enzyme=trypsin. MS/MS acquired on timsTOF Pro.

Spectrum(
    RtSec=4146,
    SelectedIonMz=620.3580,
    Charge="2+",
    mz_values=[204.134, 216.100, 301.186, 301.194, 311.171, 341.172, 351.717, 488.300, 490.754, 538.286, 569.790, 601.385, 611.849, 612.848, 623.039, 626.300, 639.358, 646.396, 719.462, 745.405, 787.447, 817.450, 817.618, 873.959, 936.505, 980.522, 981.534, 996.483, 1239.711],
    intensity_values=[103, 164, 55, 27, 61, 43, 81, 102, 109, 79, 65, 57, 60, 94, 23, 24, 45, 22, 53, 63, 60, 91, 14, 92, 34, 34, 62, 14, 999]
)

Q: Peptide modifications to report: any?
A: Modifications to report: none.

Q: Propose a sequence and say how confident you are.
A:
1. RLAFITDYLK (99%)

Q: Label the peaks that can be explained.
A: 538.286 y4, 488.300 b4, 601.385 b5, 301.194 b5(2+), 351.717 b6(2+), 817.450 b7, 980.522 b8, 311.171 y5-18(2+), 611.849 prec-17(2+), 1239.711 prec

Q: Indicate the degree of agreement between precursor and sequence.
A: Theoretical m/z 620.3584; mass error -0.7 ppm.

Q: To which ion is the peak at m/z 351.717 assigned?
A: For m/z 351.717, the assignment is b6(2+): the first 6 residues (RLAFIT), charge 2+.

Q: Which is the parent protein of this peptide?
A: Xylose isomerase (xylA, A0A1J7CRB4), residues 123 to 132.